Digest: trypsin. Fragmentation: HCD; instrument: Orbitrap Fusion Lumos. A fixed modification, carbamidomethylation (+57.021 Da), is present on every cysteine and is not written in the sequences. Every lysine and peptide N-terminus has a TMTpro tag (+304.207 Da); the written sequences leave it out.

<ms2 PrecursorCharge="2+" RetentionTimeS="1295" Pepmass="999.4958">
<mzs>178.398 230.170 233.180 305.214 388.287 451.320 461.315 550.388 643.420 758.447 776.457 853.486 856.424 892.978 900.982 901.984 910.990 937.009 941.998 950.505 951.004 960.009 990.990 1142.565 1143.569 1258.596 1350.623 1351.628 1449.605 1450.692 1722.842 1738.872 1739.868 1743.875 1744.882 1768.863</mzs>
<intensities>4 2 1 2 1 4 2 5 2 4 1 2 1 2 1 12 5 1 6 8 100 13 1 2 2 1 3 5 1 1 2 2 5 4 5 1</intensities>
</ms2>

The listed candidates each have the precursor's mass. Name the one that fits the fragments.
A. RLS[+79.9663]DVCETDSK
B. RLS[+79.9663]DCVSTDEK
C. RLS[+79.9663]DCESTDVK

Result: C, RLS[+79.9663]DCESTDVK. b and y ions matched to peaks: 4 for A, 4 for B and 6 for C.

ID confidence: high
Ion assignments:
950.505	parent-H3PO4++
550.388	y2
451.320	y1
758.447	b4-H3PO4
1350.623	b9-H3PO4
1143.569	y7 isotope
643.420	b3-H3PO4
1142.565	y7
305.214	intact tag
461.315	b1
853.486	y5
990.990	parent-NH3++
856.424	b4